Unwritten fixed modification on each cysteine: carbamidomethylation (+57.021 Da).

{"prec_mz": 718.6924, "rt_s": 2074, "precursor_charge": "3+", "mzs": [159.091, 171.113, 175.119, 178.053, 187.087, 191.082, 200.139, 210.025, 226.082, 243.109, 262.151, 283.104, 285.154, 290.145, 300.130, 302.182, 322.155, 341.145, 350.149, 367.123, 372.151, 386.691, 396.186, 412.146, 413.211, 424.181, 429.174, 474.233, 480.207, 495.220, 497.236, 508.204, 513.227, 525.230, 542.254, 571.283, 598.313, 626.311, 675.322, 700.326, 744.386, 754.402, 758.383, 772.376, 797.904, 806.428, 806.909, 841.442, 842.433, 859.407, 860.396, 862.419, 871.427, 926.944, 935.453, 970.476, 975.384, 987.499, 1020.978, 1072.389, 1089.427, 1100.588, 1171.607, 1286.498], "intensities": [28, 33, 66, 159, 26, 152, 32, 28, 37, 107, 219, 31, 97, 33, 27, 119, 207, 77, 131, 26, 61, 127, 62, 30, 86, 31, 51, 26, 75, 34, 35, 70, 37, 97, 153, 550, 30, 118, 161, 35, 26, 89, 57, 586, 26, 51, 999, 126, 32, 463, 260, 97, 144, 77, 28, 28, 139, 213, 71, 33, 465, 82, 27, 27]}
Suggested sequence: LGNQEPGGQ[Deamidated]TALKSPPGVCSR, probability 90%
Precursor error: +0.9 ppm
Share of listed intensity explained: 57%
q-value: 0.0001
Protein match: Alpha-2-antiplasmin (SERPINF2, P08697)
Protein positions: 52-72
Protein's organism: Homo sapiens
Precursor neutral mass: 2153.055 Da
Assignments:
171.11 → b2
175.12 → y1
243.11 → int. NQ
262.15 → y2
285.15 → b3
300.13 → int. GNQ
341.15 → int. EPGG
372.15 → int. NQE
386.69 → y7++
396.19 → b4-NH3
413.21 → b4
429.17 → int. GNQE
513.23 → int. PGGQ[Deamidated]TA
525.23 → b5-NH3
542.25 → b5
675.32 → y6
758.38 → y15++
772.38 → y7
797.90 → y16-H2O++
806.91 → y16++
859.41 → y8
862.42 → y17-H2O++
871.43 → y17++
926.94 → y18-NH3++
935.45 → y18++
970.48 → y9-NH3
987.50 → y9
1020.98 → y20++
1100.59 → y10
1171.61 → y11

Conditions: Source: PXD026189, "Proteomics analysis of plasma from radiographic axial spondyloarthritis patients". This one is from Homo sapiens. Conditions of this sample: material: depleted plasma; time: baseline; treatment: none (pre-treatment); clinical group: axial spondyloarthritis, responder. enzyme=trypsin. Instrument = Q Exactive HF.